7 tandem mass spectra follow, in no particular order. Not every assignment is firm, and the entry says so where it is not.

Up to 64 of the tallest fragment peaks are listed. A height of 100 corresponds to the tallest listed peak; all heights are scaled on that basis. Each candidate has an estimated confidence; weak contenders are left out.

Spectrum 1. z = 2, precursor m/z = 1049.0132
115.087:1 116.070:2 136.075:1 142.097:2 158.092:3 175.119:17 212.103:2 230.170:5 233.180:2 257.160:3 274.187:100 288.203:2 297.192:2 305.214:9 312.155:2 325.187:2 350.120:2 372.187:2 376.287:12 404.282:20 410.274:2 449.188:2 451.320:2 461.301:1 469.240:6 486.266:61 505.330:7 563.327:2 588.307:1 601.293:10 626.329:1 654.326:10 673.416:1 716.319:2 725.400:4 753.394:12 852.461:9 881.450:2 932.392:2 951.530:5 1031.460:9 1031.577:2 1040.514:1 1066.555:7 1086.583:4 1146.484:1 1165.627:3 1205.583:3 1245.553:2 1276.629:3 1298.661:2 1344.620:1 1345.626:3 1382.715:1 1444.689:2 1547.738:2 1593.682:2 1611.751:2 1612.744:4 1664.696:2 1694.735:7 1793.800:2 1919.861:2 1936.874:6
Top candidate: [+304.2071]-VTC[+45.9877]VVVDVSEDDPDVR
Chance of being right: 90%
Peak labels:
y2	274.187
y4	486.266
b1	404.282
y1	175.119
a1	376.287
b4	753.394
y5	601.293
b3	654.326
b5	852.461
y9	1031.460
tag ion	305.214
b7	1066.555
b2	505.330
y4-NH3	469.240
b6	951.530
a4	725.400
y2-NH3	257.160
y1-NH3	158.092
b8	1165.627
y8	932.392
y3-NH3	372.187
y6	716.319
internal-TC[+45.9877]VV	449.188
y11	1245.553
internal-TC[+45.9877]V	350.120
internal-PDV	312.155
b12	1611.751
y10	1146.484
y12	1344.620
a3	626.329

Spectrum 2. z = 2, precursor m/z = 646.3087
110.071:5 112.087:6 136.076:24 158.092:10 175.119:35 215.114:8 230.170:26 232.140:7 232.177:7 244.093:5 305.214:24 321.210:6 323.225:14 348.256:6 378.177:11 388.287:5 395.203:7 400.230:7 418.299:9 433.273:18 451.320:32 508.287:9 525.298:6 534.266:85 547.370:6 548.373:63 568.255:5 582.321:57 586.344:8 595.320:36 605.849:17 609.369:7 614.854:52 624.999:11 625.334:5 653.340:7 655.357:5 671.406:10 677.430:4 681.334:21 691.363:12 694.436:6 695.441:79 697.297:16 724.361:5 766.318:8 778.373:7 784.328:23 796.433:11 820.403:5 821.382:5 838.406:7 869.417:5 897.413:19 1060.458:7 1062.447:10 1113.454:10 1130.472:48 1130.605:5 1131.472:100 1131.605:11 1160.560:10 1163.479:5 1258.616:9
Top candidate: [+304.2071]-C[+45.9877]NESLYGR
Chance of being right: 90%
Peak labels:
y5	595.320
y1	175.119
tag ion	305.214
imm Y	136.076
b4	784.328
b5	897.413
b3	697.297
y3-NH3	378.177
y1-NH3	158.092
y4	508.287
b4-H2O	766.318
y2-NH3	215.114
y7	838.406
y2	232.140
y3	395.203
imm R-NH3	112.087
y6	724.361
b2	568.255
y7-NH3	821.382
a5	869.417

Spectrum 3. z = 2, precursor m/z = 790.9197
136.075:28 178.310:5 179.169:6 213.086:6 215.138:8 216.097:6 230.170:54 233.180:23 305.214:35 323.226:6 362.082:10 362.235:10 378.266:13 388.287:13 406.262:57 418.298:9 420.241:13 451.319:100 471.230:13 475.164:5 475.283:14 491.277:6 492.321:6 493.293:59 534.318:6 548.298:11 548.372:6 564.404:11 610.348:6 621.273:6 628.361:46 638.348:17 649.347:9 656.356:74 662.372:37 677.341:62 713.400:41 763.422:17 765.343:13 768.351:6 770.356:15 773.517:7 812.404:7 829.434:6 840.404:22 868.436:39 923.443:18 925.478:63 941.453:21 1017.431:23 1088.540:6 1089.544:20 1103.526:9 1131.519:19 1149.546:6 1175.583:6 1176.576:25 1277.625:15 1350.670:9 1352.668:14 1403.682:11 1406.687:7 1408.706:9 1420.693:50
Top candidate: [+304.2071]-TSYPDC[+45.9877]IK[+304.2071]
Chance of being right: 90%
Peak labels:
y1	451.319
b3	656.356
y5	925.478
b2	493.293
b1	406.262
a3	628.361
y3	713.400
b5	868.436
tag ion	305.214
imm Y	136.075
b6	1017.431
b3-H2O	638.348
b2-H2O	475.283
a1	378.266
y2	564.404
internal-PDC[+45.9877]	362.082
y6	1088.540
internal-PD	213.086
y7	1175.583
internal-PDC[+45.9877]I	475.164

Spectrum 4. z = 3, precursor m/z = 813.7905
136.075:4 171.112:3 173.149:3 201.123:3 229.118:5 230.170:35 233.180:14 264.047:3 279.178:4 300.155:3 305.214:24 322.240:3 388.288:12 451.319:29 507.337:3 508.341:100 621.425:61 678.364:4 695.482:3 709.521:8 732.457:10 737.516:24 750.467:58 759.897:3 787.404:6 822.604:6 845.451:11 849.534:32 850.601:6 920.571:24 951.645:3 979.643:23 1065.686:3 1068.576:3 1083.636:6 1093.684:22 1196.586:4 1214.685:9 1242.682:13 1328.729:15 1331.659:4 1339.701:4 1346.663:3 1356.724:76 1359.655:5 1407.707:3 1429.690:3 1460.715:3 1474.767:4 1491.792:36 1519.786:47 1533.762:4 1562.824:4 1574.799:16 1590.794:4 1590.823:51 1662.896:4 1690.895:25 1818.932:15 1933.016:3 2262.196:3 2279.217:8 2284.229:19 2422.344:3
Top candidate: [+304.2071]-K[+304.2071]LENC[+45.9877]NYAVELGK[+304.2071]
Chance of being right: 70%
Not ruled out: [+304.2071]-K[+304.2071]IENC[+45.9877]NYAVELGK[+304.2071] 20%
Mass alone cannot separate the I and L versions.
Peak labels, assuming the first:
y2	508.341
b6	1356.724
y3	621.425
y4	750.467
b8	1590.823
b7	1519.786
a7	1491.792
y5	849.534
y1	451.319
tag ion	305.214
b1	737.516
y6	920.571
b3	979.643
b4	1093.684
a6	1328.729
b10	1818.932
b5	1242.682
b9++	845.451
y4-H2O	732.457
a5	1214.685
a1	709.521
b8-NH3++	787.404
b2	850.601
y7	1083.636
a2	822.604
internal-VE	229.118
a8	1562.824
b6-NH3	1339.701
imm Y	136.075
a3	951.645
internal-AVE	300.155
y9	1346.663
y10	1460.715
internal-AV	171.112
internal-VE-CO	201.123
a4	1065.686
internal-NC[+45.9877]	264.047

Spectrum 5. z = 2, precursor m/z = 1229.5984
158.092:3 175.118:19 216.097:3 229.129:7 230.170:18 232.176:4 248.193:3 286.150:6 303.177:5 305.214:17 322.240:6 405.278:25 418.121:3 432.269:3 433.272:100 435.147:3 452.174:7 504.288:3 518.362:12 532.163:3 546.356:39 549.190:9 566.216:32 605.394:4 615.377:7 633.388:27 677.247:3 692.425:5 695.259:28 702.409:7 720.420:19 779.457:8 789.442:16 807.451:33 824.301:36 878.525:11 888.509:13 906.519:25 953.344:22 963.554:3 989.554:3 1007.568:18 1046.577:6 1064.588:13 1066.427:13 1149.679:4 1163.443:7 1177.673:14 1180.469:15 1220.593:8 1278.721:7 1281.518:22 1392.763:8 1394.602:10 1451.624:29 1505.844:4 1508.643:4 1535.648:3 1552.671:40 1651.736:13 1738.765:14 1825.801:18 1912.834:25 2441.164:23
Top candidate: [+304.2071]-QLSSSVTGLTNIEEENC[+45.9877]QR
Chance of being right: 90%
Peak labels:
b1	433.272
y13	1552.671
b2	546.356
y6	824.301
b5	807.451
y4	566.216
y12	1451.624
y5	695.259
b3	633.388
y17	1912.834
b6	906.519
a1	405.278
y10	1281.518
y7	953.344
b4	720.420
y1	175.118
b7	1007.568
y16	1825.801
tag ion	305.214
b5-H2O	789.442
y9	1180.469
b9	1177.673
y15	1738.765
b8	1064.588
b6-H2O	888.509
y8	1066.427
y14	1651.736
a2	518.362
a6	878.525
y11	1394.602
y4-NH3	549.190
a5	779.457
b11	1392.763
precursor-H2O++	1220.593
b4-H2O	702.409
y3	452.174
b3-H2O	615.377
y9-NH3	1163.443
b10	1278.721
b8-H2O	1046.577
y2-NH3	286.150
a4	692.425
y2	303.177
b12	1505.844
a3	605.394
a9	1149.679
y3-NH3	435.147
y1-NH3	158.092
internal-TN	216.097
y5-H2O	677.247
y13-NH3	1535.648
b7-H2O	989.554

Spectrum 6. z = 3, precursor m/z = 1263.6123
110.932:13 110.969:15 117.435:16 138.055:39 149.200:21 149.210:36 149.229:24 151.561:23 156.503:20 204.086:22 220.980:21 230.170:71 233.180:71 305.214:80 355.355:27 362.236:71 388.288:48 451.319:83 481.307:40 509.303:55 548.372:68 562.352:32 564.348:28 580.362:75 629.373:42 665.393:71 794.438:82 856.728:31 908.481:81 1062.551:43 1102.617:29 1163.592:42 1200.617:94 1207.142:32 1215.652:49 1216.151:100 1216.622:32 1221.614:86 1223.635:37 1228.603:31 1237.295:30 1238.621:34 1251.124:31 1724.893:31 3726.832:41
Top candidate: (tmtpro)-GFGVENM(ox)ATAM(ox)DEDLEEELDEK(tmtpro)DEK(tmtpro)
Chance of being right: 90%
Formula: C141[13C]21H257N31[15N]6O61S2 | Theoretical neutral mass: 3787.8114 Da | Error: +1.0 ppm | Order not shown by the fragments: G3-V4, M7-E21, K22-D23
Peak labels:
y1	451.319
b5	794.438
b6	908.481
tag ion	305.214
y2	580.362
b1	362.236
b4	665.393
b2	509.303
b8-CH4SO	1062.551
a2	481.307
y2-H2O	562.352
y4++	564.348

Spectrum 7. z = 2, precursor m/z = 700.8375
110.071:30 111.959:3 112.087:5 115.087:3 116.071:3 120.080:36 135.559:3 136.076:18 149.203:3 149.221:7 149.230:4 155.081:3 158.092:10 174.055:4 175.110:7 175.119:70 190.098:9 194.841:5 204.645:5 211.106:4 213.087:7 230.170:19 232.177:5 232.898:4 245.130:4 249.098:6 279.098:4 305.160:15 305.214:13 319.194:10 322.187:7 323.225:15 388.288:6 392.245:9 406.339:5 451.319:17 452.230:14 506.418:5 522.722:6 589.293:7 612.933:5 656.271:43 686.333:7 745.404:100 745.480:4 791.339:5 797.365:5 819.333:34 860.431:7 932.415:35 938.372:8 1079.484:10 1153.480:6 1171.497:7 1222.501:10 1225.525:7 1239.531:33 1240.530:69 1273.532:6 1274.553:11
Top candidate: [+304.2071]-SC[+45.9877]DYLFFR
Chance of being right: 90%
Peak labels:
y5	745.404
y1	175.119
b3	656.271
imm F	120.080
b5	932.415
b4	819.333
imm Y	136.076
y2-NH3	305.160
y3-NH3	452.230
tag ion	305.214
b6	1079.484
y1-NH3	158.092
b1	392.245
y2	322.187
y6	860.431
imm R-NH3	112.087
a4	791.339
internal-DY	279.098

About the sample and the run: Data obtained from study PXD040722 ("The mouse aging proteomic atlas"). Source species: Mus musculus. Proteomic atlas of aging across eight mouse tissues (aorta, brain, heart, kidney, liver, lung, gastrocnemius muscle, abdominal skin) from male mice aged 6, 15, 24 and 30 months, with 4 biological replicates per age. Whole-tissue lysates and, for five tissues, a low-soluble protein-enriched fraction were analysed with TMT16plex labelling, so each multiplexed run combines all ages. The proteins underwent trypsin digestion. Instrument of acquisition: Orbitrap Fusion Lumos.